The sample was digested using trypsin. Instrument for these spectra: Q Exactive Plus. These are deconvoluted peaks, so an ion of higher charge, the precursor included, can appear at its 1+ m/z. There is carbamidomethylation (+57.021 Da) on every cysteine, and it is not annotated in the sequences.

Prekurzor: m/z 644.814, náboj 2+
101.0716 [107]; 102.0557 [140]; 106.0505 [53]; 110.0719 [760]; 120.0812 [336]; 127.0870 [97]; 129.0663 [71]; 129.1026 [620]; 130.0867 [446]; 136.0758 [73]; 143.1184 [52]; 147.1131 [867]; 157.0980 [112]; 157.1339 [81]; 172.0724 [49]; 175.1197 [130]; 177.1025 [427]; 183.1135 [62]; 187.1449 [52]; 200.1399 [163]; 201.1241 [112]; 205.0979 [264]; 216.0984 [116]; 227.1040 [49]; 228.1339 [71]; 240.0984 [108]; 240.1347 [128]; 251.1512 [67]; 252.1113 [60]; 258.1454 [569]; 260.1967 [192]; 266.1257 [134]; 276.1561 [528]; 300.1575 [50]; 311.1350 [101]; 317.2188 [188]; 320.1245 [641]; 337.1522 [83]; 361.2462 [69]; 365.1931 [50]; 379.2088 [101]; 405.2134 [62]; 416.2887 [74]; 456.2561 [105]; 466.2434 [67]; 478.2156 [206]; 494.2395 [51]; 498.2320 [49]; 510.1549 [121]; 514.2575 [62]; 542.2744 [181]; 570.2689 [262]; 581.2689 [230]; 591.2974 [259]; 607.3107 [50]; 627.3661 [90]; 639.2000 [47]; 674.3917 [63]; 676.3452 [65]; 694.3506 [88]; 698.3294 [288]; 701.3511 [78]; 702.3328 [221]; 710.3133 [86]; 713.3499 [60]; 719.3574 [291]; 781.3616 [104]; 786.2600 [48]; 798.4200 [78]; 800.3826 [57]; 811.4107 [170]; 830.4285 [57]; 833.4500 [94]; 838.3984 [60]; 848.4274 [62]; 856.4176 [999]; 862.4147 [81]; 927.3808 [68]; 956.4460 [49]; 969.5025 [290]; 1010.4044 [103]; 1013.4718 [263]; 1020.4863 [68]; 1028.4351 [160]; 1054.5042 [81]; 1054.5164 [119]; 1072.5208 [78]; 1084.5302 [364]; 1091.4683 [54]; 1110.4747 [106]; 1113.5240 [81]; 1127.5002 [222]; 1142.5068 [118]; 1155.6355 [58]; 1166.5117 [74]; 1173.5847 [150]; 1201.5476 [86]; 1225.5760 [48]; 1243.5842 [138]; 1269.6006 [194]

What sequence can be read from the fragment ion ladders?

At charge 2+, a precursor m/z of 644.814 gives a neutral mass of 1287.613 Da.

y series, C-terminal end first, starting from the mass of water plus a proton (19.018):
y1 147.1131: +128.0953 = K
y2 276.1561: +129.0430 = E
y4 478.2156: +202.0595 = a gap consistent with A + M, or D + S
y5 591.2974: +113.0818 = L/I
y6 719.3574: +128.0600 = Q
y7 856.4176: +137.0602 = H
y8 969.5025: +113.0849 = L/I
y9 1084.5302: +115.0277 = D
Whole peptide (MH+) minus the last y ion: 204.09 = a gap consistent with F + G

Beginning at a proton (1.007), read the b ions from the N-terminus:
b2 205.0979: +204.0906 = a gap consistent with F + G
b3 320.1245: +115.0266 = D
b5 570.2689: +250.1444 = a gap consistent with H + L/I
b6 698.3294: +128.0605 = Q
b7 811.4107: +113.0813 = L/I
b9 1013.4718: +202.0611 = a gap consistent with A + M, or D + S
b10 1142.5068: +129.0350 = E
Whole peptide (MH+, less water) minus the last b ion: 128.10 = K

These singly charged ions give only part of the sequence: [204.0906]DLHQL[202.0611]EK. Any L could be I.

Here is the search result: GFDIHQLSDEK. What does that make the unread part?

204.0906 = GF (calculated 204.090)
202.0611 = SD (calculated 202.059)
Its calculated mass is 1287.610 Da, and the precursor gives 1287.613.

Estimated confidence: confident, 99%
Ion assignments: 101.0716 [imm Q], 102.0557 [imm E], 110.0719 [imm H], 120.0812 [imm F], 129.1026 [y1-H2O+], 130.0867 [y1-NH3+], 147.1131 [y1+], 177.1025 [a2+], 183.1135 [int LS-H2O], 201.1241 [int LS], 205.0979 [b2+], 251.1512 [int IH], 258.1454 [y2-H2O+], 266.1257 [int HQ], 276.1561 [y2+], 320.1245 [b3+], 379.2088 [int IHQ], 466.2434 [int HQLS], 478.2156 [y4+], 494.2395 [int DIHQ], 498.2320 [b9-H2O++], 542.2744 [a5+], 570.2689 [b5+], 591.2974 [y5+], 698.3294 [b6+], 701.3511 [y6-H2O+], 702.3328 [y6-NH3+], 719.3574 [y6+], 811.4107 [b7+], 856.4176 [y7+], 969.5025 [y8+], 1013.4718 [b9+], 1084.5302 [y9+], 1142.5068 [b10+]